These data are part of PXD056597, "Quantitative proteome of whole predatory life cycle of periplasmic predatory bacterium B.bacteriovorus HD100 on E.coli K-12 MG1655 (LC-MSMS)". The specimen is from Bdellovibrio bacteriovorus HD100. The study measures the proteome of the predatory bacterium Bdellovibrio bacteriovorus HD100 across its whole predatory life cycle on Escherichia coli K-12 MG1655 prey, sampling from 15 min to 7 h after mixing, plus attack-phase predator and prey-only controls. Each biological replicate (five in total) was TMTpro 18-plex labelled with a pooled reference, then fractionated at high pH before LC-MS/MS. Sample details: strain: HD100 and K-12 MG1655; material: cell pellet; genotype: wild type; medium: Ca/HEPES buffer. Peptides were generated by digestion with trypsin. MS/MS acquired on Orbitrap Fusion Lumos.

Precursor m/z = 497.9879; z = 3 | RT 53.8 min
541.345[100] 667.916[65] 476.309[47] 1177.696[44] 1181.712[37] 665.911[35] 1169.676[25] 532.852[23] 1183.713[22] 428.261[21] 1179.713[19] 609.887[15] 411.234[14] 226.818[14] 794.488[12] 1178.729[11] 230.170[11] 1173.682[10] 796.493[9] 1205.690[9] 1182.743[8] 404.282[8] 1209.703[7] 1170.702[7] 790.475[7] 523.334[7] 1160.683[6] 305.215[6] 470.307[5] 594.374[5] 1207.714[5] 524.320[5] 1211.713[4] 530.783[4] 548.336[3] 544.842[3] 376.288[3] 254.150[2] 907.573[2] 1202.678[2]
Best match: [TMTpro]-VK[TMTpro]DLPGVR
How sure: almost certain
Modified residues: a TMTpro tag on the N-terminus and a TMTpro tag on K2
Chemical formula: C55[13C]14H120N14[15N]4O17
Calculated monoisotopic mass: 1490.9430 Da
Error: -0.8 ppm
Intensity explained: 38%
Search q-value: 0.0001
Taxon: Bdellovibrio bacteriovorus
Observed mass: 1490.942 Da
Residues whose order the peaks leave open: K2-D3, P5-G6, V7-R8
Ions assigned:
  254.15 int PGV
  305.22 tag ion
  376.29 a1
  404.28 b1
  411.23 y4-NH3
  428.26 y4
  476.31 b3 2+
  524.32 y5-NH3
  532.85 b4 2+
  541.35 y5
  544.84 y7 2+
  609.89 b6 2+